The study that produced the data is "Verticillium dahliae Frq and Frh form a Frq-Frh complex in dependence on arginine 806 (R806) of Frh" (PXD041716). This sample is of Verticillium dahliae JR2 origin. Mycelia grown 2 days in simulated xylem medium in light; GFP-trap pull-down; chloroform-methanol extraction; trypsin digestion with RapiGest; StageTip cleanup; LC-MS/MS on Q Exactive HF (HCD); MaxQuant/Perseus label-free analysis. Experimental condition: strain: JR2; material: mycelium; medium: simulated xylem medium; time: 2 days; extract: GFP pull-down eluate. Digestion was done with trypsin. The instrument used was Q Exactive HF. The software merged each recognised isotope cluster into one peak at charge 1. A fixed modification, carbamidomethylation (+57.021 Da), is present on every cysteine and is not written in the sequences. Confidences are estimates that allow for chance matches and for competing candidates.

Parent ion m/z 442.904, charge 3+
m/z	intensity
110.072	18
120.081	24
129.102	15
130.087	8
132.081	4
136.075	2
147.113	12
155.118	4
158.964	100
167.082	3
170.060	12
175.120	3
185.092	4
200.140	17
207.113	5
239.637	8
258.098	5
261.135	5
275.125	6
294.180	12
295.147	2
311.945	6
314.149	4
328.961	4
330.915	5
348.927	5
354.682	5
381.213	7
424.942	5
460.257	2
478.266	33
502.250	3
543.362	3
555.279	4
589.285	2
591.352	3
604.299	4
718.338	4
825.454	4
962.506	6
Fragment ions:
| m/z | ion |
|---|---|
| 147.11 | y1 |
| 294.18 | y2 |
| 381.21 | y3 |
| 478.27 | y4 |
| 239.64 | y4++ |
| 591.35 | y5 |
| 825.45 | y7 |
| 962.51 | y8 |
| 502.25 | b4 |
| 589.29 | b5 |
| 295.15 | b5++ |
| 129.10 | y1-H2O |
| 130.09 | y1-NH3 |
| 460.26 | y4-H2O |
| 718.34 | b6-H2O |
| 200.14 | a2 |
| 167.08 | internal PS-H2O |
| 185.09 | internal PS |
| 275.13 | internal HH |
| 110.07 | Imm-H |
| 120.08 | Imm-F |
Possible identities: {"NIHHSFLPSFK": "99%"}
Modified residues: none; Protein's organism: Verticillium dahliae; Cleavage: one end was not made by the enzyme